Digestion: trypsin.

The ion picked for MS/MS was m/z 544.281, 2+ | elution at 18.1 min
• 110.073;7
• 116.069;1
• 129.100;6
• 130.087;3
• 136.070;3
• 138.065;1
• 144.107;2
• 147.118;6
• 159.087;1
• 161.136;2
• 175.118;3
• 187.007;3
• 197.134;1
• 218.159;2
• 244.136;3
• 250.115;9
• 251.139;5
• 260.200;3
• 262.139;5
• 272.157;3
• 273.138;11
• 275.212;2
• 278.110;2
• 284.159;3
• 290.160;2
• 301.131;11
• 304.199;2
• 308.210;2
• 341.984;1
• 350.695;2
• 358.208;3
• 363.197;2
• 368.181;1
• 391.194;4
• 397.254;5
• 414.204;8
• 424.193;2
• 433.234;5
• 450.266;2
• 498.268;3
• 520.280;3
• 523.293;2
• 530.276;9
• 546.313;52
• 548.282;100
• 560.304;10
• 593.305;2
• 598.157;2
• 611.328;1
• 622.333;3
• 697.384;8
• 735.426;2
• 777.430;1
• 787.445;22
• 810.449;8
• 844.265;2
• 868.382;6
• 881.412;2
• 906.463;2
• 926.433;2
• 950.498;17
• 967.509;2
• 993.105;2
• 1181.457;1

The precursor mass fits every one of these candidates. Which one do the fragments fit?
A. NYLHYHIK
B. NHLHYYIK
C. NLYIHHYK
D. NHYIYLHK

NYLHYHIK, listed as A. Ion types: b and y; matched: 8 for A, 2 for B, 3 for C and 3 for D.

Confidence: 99%
Matched peaks:
560.304: y4
250.115: a2
810.449: y6
697.384: y5
110.073: imm. H
129.100: y1-H2O
147.118: y1
397.254: y3
391.194: b3
130.087: y1-NH3
272.157: y4-NH3++
260.200: y2
363.197: a3
278.110: b2